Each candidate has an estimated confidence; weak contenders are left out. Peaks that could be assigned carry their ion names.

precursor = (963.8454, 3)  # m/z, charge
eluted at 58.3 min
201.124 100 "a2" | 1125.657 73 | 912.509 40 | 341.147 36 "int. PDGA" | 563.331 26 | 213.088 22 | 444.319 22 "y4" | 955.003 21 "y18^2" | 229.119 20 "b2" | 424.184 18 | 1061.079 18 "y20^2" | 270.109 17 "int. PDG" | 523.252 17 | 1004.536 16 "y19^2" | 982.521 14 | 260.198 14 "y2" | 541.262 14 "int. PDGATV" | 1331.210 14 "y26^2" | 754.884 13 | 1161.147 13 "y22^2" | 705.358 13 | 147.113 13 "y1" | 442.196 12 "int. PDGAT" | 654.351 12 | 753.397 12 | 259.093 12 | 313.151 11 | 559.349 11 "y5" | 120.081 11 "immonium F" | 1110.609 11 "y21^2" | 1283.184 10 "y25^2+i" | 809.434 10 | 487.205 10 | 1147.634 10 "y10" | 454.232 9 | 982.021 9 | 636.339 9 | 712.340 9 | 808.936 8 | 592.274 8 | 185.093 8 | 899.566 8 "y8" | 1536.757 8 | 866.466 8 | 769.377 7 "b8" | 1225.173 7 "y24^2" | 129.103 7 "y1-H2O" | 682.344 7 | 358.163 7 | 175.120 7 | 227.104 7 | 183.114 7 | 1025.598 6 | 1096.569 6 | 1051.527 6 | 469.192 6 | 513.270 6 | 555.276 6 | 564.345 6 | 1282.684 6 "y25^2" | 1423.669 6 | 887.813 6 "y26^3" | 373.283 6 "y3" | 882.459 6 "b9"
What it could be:
1. DIPDGATVLVGGFGLC[Carbamidomethyl]GIPENLIDALLK + a sodium ion in place of a proton (+21.982 Da) (site open) (90%)
Taxon: Homo sapiens
Measured neutral mass: 2888.514 Da

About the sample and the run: The sample was obtained from Homo sapiens. The study asks how the ketone body enzyme OXCT1, which enters the nucleus after glucose deprivation, acts in liver cancer cells and affects immunotherapy response. Flag-tagged OXCT1 or empty vector was expressed in Huh7 cells with or without glucose deprivation, and interacting proteins were identified by Flag immunoprecipitation and mass spectrometry. Sample conditions: strain: Huh7; material: cells; extract: Flag immunoprecipitate, in-gel trypsin digest. The digestion used trypsin. Instrument: Q Exactive HF-X, HCD.